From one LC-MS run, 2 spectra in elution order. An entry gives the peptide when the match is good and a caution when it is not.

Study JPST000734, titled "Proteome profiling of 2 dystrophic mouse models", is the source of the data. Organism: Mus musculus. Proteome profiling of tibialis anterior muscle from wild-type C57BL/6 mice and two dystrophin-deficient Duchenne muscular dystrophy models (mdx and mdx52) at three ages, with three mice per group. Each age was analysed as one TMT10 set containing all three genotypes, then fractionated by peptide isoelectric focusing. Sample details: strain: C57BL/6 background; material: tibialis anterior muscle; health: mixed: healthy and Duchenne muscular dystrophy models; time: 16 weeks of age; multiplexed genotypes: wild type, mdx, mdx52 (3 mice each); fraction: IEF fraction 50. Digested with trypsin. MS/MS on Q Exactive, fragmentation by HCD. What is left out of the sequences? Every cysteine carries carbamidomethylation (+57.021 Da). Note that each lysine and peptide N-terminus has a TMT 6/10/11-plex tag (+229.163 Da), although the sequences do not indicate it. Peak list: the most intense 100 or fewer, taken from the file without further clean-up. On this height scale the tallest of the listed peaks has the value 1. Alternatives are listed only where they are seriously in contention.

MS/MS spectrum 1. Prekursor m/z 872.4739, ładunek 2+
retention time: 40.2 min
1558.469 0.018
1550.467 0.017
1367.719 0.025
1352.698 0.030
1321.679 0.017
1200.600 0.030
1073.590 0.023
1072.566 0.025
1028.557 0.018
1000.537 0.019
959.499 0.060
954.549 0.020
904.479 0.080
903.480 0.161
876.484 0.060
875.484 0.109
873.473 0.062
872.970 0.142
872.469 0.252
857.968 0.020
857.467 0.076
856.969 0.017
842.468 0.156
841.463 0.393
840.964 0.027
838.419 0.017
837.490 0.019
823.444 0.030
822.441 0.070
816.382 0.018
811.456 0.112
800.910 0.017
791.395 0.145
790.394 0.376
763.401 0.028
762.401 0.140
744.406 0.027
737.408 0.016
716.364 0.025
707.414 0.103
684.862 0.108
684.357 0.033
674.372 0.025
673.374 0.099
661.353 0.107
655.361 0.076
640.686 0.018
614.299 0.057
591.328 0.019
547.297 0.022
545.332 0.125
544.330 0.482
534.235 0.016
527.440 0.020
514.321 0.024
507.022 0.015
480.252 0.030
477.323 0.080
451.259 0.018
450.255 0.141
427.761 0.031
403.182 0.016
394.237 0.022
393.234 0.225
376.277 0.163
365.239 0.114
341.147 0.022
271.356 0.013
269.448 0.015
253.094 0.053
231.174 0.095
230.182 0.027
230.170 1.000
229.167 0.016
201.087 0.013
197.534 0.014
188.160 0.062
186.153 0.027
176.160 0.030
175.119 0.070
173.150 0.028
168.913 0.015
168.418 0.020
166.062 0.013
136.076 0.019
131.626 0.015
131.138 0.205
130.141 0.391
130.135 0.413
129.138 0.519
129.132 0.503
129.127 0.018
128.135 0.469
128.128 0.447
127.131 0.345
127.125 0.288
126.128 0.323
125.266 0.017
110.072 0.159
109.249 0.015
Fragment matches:
126.128: reporter
127.125: reporter
127.131: reporter
128.128: reporter
128.135: reporter
129.127: reporter
129.132: reporter
129.138: reporter
130.135: reporter
130.141: reporter
131.138: reporter
136.076: imm(Y)
201.087: internal AE
230.170: tag ion
231.174: tag ion 13C
341.147: internal PNE
365.239: a1
376.277: y1
393.234: b1
394.237: b1 13C
450.255: b2
451.259: b2 13C
544.330: y3
545.332: y3 13C
655.361: y4-H2O
661.353: b4
673.374: y4
674.372: y4 13C
744.406: y5
762.401: a5
763.401: a5 13C
790.394: b5
791.395: b5 13C
841.463: y6
842.468: y6 13C
872.469: parent++
872.970: parent++ 13C
873.473: parent++ 13C2
875.484: a6
876.484: a6 13C
903.480: b6
904.479: b6 13C
954.549: y7
1000.537: b7
Call: YGPNELPAEE[Dehydrated]GK 0.85
Modified residues: dehydration on E10
Elemental formula: C73[13C]8H124N16[15N]2O24
Intensity explained: 82%
Neutral mass: 1742.933 Da

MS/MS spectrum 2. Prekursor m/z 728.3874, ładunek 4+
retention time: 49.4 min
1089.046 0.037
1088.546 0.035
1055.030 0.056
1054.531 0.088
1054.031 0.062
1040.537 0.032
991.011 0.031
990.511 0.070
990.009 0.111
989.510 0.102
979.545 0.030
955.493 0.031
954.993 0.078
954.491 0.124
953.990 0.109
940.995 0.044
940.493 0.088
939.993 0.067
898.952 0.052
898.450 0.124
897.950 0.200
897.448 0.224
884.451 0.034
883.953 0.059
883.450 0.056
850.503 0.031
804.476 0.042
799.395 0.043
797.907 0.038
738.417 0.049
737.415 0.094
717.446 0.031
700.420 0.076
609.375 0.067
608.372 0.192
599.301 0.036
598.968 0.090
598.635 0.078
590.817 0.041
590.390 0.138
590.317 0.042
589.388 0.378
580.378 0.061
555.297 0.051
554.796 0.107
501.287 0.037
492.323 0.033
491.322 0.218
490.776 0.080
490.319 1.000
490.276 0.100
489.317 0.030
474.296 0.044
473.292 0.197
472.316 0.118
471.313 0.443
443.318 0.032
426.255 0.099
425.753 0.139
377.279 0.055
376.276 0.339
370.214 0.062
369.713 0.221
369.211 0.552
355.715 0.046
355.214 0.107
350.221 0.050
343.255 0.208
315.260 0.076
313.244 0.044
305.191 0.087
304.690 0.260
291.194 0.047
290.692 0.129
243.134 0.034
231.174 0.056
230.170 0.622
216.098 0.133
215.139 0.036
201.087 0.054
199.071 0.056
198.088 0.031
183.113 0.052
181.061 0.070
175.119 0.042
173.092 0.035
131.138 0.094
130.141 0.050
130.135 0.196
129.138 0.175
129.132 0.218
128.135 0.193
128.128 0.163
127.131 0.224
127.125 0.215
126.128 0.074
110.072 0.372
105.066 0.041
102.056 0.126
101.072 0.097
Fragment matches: no ion series assigned
Call: no peptide assigned
Neutral mass: 2909.520 Da